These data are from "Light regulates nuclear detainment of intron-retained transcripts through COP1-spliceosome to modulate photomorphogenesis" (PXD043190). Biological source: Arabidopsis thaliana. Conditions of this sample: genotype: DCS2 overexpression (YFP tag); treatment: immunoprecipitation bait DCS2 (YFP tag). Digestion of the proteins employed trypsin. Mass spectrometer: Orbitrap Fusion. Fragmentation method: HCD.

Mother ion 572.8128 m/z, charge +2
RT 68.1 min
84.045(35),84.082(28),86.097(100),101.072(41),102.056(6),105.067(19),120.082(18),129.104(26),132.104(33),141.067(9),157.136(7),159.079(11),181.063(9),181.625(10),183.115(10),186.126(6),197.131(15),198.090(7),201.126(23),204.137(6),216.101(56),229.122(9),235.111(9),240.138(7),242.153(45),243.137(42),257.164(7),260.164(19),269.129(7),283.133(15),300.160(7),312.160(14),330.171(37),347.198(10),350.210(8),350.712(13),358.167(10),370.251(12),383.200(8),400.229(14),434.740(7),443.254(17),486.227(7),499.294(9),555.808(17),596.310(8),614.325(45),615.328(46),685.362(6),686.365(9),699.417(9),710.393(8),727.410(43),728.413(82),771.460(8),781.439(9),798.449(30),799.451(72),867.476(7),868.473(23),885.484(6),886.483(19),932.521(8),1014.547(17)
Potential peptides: {"KQLEDIASQL": 0.99}
Elemental formula: C49H85N13O18 | Calculated mass: 1143.6136 Da | Mass error: -2.2 ppm | Share of listed intensity explained: 48% | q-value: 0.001 | Species: Arabidopsis thaliana | Order not fixed by the main ion series: K1-Q2
Assignments:
- imm. L/I, 86.097
- b5, 614.325
- y2-H2O, 242.153
- b6, 727.410
- y2-NH3, 243.137
- imm. Q, 101.072
- y3-NH3, 330.171
- imm. E-H2O, 84.045
- y1, 132.104
- b7, 798.449
- imm. K-NH3, 84.082
- y2, 260.164
- y4-H2O, 400.229
- b3, 370.251
- y3, 347.198
- internal-LED, 358.167
- b4, 499.294
- a6, 699.417
- b5-H2O, 596.310
- internal-DIA, 300.160
- b8-H2O, 867.476
- b2-NH3, 240.138
- b2, 257.164
- internal-QLED, 486.227
- b8, 885.484
- imm. E, 102.056